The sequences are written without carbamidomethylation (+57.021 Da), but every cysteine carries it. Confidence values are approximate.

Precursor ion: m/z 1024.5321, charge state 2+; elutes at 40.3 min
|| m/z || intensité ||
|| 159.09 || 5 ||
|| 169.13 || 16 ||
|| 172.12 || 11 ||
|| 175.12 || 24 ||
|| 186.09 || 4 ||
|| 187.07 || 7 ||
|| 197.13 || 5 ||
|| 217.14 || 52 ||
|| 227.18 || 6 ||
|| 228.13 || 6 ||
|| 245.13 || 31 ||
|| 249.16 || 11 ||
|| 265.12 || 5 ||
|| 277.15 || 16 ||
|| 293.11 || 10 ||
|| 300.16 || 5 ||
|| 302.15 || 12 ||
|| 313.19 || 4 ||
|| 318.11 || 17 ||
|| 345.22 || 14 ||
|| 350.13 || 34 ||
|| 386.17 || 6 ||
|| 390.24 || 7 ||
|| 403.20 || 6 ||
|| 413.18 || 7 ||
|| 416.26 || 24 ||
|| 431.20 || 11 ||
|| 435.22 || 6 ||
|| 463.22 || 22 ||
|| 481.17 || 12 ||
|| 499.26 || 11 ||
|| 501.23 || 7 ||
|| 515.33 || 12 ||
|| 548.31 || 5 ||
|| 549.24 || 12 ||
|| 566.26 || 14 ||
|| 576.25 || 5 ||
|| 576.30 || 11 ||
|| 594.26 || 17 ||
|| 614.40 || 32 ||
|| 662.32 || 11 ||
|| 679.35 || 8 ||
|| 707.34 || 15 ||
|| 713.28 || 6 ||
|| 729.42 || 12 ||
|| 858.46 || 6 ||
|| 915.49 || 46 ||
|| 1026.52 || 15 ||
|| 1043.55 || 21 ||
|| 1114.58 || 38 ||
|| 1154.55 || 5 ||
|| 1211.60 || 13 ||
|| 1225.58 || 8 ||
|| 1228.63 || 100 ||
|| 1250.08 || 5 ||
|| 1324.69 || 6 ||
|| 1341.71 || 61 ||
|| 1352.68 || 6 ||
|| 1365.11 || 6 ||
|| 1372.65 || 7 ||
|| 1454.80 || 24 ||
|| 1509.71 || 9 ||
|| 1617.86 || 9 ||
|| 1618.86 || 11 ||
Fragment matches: y3 345.22; y4 416.26; y5 515.33; y6 614.40; y7 729.42; y8 858.46; y9 915.49; y10 1043.55; y11 1114.58; y12 1228.63; y13 1341.71; y14 1454.80; y15 1617.86; b2 245.13; b3 302.15; b4 431.20; b5 594.26; b6 707.34; y10-NH3 1026.52; y12-NH3 1211.60; y13-NH3 1324.69; b4-H2O 413.18; b5-H2O 576.25; a2 217.14; a4 403.20; a5 566.26; a6 679.35; internal-NA 186.09; internal-GE 187.07; internal-LI 227.18; internal-IN 228.13; internal-YL-CO 249.16; internal-EY-CO 265.12; internal-YL 277.15; internal-EY 293.11; internal-MGE 318.11; internal-GEY 350.13; internal-YLI 390.24; internal-GEYL 463.22; internal-MGEY 481.17; y15 isotope 1618.86
Rank 1: LMGEYLINAQGEDVVAGVR[Methyl]
Certainty: less likely

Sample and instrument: Cleaved with trypsin. The peptide ions were fragmented by HCD; the mass spectrometer was Q Exactive.